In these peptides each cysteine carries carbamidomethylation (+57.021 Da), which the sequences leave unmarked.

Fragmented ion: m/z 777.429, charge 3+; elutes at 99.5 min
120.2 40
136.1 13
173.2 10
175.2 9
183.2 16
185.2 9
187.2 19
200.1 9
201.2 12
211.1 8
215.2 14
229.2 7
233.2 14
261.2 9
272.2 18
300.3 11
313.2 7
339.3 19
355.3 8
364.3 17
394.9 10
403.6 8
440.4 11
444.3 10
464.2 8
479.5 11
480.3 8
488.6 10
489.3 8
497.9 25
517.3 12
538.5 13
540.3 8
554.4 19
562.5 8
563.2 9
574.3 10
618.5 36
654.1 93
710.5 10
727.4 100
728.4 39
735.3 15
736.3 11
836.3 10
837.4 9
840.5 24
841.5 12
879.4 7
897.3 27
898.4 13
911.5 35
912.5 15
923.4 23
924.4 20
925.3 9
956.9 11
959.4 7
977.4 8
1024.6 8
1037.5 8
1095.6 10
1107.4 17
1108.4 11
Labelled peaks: 175.2 -> y1 +R | 517.3 -> y5 | 727.4 -> y7 +PL | 364.3 -> y7 2+ | 840.5 -> y8 +L | 911.5 -> y9 +A | 1024.6 -> y10 +L | 1095.6 -> y11 +A | 897.3 -> b7 | 497.9 -> b8 2+ +P | 1107.4 -> b9 +I | 554.4 -> b9 2+ | 618.5 -> b10 2+ +Q | 654.1 -> b11 2+ +A | 710.5 -> b12 2+ +L | 879.4 -> b7-H2O | 120.2 -> imm F | 136.1 -> imm Y | 728.4 -> y7 isotope | 841.5 -> y8 isotope | 898.4 -> b7 isotope | 912.5 -> y9 isotope | 1108.4 -> b9 isotope
Top candidate: [Delta:H(2)C(2)]-KGFYNCTPIQALALPLTLAGR
Estimated confidence: 70%
Measured neutral mass: 2329.265 Da

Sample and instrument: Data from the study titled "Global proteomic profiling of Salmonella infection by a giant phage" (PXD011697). The sample was prepared from Salmonella phage SPN3US. Experimental condition: material: cells; medium: M9CA medium with glucose. Enzyme: trypsin. Data acquired on Orbitrap Fusion Lumos. Fragment tolerance: 0.5 m/z.